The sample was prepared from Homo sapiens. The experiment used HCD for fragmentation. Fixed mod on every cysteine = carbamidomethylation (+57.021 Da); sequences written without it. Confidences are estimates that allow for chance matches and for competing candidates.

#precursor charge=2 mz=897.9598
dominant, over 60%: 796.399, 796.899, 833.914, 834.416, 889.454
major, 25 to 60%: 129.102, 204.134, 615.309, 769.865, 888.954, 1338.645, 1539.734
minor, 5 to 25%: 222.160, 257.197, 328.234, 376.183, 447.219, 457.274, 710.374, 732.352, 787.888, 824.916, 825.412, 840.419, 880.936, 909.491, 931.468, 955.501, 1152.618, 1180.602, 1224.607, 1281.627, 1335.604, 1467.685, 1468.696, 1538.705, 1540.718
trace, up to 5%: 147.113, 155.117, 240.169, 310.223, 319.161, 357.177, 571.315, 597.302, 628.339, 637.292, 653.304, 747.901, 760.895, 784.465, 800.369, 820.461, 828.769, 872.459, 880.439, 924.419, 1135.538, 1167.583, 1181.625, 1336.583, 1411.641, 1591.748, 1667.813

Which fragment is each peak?
y1 +K = 147.113, y2 +G = 204.134, y3 +D = 319.161, y4 +G = 376.183, y5 +A = 447.219, y7 +PA = 615.309, y10 +PGA = 840.419, y14 = 1167.583, y15 +G = 1224.607, y16 +G = 1281.627, y17 +G = 1338.645, y18 +E = 1467.685, y19²⁺ +A = 769.865, y20²⁺ +K = 833.914, b2 +KK = 257.197, b3 +A = 328.234, b4 +E = 457.274, b6 +GG = 571.315, b7 +G = 628.339, b11 = 955.501, b14 +PGA = 1180.602, b17²⁺ +PAA = 710.374, b19²⁺ +GD = 796.399, b20²⁺ +G = 824.916, y1-H2O = 129.102, y7-H2O = 597.302, y20-NH3²⁺ = 825.412, b2-NH3 = 240.169, b3-H2O = 310.223, b19-NH3²⁺ = 787.888, a14 = 1152.618, p-H2O²⁺ = 888.954, p-NH3²⁺ = 889.454, b19²⁺ isotope = 796.899, y20²⁺ isotope = 834.416, y18 isotope = 1468.696

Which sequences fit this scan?
KKAEGGGGGGRPGAPAAGDGK [0.99]

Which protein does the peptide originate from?
Heterogeneous nuclear ribonucleoprotein U (HNRNPU, Q00839), residues 214 to 234.

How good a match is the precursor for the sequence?
The deviation from the calculated m/z of 897.9639 is -4.6 ppm.